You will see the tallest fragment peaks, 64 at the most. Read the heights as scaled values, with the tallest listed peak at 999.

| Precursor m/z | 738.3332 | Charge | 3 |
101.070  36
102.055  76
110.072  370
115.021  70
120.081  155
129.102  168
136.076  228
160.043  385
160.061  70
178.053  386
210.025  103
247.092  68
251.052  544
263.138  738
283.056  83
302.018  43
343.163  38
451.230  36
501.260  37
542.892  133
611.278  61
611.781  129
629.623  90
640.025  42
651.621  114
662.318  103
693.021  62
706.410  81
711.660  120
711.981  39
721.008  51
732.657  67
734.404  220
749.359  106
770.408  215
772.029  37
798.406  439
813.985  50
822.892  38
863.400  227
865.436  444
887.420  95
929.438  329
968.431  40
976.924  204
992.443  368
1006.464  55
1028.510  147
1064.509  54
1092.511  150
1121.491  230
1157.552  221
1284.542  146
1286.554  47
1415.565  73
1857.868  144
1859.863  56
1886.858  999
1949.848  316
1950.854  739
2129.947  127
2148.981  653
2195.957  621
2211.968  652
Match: HM[Oxidation]RFPLMYEENSRENPF (high, 98%)
Modified residues: oxidation on M2; Chemical formula: C97H141N27O29S2; Monoisotopic mass: 2211.9830 Da; Backbone bonds with an ion: 9 of 16; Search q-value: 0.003; Protein match: Secretogranin-2 (Scg2, Q03517); Position in protein: 165-181; Protein's organism: Mus musculus; Order taken from the database: H1-P5, R13-N15, P16-F17
Fragment matches: 263.14 (y2), 662.32 (y5), 749.36 (y6), 863.40 (y7), 992.44 (y8), 1121.49 (y9), 1284.54 (y10), 1415.57 (y11), 343.16 (b5++), 798.41 (b6), 929.44 (b7), 1092.51 (b8), 611.28 (b9++), 1950.85 (b15), 734.40 (b6-CH4SO), 1028.51 (b8-CH4SO), 1157.55 (b9-CH4SO), 1886.86 (b15-CH4SO), 770.41 (a6), 1064.51 (a8), 732.66 (prec-NH3+++), 102.06 (Imm-E), 110.07 (Imm-H), 120.08 (Imm-F), 136.08 (Imm-Y)

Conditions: Species: Mus musculus. Protease treatment was omitted before the peptides were measured. Acquired on Q Exactive.